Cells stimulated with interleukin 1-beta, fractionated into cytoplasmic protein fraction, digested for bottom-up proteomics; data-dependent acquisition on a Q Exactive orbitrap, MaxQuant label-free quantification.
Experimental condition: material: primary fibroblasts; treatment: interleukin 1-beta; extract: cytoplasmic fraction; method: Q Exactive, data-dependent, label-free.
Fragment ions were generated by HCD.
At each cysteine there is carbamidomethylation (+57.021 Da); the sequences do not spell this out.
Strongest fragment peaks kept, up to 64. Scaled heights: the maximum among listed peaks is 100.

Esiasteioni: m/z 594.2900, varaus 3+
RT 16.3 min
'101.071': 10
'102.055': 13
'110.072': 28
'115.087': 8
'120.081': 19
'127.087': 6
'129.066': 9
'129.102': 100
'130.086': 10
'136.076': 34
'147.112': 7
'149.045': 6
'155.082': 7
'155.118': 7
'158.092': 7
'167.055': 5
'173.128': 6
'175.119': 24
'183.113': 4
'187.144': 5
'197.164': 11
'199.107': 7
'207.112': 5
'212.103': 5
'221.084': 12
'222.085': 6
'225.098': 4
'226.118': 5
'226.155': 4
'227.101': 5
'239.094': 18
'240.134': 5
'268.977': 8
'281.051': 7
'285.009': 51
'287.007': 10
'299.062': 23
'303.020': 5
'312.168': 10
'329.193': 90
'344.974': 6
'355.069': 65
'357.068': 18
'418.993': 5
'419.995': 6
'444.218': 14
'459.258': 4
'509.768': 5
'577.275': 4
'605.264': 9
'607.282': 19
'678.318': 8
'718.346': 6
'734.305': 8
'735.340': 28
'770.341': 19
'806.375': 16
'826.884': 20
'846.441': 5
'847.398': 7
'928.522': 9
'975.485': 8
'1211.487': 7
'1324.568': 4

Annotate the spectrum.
[(175.119, "y(1) +R"), (329.193, "y(3) +GP"), (444.218, "y(4) +D"), (607.282, "y(5) +Y"), (678.318, "y(6) +A"), (735.340, "y(7) +G"), (806.375, "y(8) +A"), (770.341, "y(14)++"), (826.884, "y(15)++ +I"), (846.441, "b(7)"), (975.485, "b(8) +E"), (158.092, "y(1)-NH3"), (312.168, "y(3)-NH3"), (102.055, "Imm-E"), (120.081, "Imm-F"), (136.076, "Imm-Y")]

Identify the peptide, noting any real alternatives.
KIFRDGEEAGAYDGPR
Confidence: very high
Close rivals: none close